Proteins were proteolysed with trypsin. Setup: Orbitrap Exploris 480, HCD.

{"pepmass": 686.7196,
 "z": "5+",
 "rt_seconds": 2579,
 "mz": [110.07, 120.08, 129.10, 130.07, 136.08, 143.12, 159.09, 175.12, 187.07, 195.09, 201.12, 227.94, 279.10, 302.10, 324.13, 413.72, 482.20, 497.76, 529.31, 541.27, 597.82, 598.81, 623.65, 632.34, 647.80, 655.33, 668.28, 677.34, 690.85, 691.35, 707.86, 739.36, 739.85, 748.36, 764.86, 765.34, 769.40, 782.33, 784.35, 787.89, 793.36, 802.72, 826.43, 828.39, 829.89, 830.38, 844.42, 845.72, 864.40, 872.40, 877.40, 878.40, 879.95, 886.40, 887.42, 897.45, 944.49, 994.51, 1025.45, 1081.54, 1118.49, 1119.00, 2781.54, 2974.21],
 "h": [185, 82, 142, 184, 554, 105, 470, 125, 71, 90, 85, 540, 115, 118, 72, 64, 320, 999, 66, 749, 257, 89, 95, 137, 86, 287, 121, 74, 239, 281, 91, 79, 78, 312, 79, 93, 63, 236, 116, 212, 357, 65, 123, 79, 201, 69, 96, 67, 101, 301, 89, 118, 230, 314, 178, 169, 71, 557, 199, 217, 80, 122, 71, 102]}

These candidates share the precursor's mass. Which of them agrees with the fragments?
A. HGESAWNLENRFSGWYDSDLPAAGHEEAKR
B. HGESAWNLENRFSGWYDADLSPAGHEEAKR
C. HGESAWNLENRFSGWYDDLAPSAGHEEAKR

Choose B, HGESAWNLENRFSGWYDADLSPAGHEEAKR.

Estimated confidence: 99%
Annotation:
497.76,y9++
541.27,y10++
994.51,y9+
136.08,imm(Y)
159.09,imm(W)
793.36,b14++
482.20,b5+
886.40,b15++
748.36,y14++
655.33,y12++
691.35,y13++ isotope
597.82,y11++
690.85,y13++
782.33,b7+
1081.54,y10+
829.89,y15++
1025.45,b17++
110.07,imm(H)
897.45,y8+
632.34,y5+
175.12,y1+
826.43,y7+
1119.00,b19++ isotope
668.28,b6+
302.10,int. DAD
784.35,b14-H2O++
279.10,int. YD
195.09,b2+
877.40,b8-H2O+
647.80,b11++
201.12,int. LS
120.08,imm(F)
1118.49,b19++
764.86,b13++
739.36,y14-H2O++
739.85,y14-NH3++
324.13,b3+
187.07,int. GE
845.72,y22+++
802.72,y21+++
413.72,y7++
769.40,y6+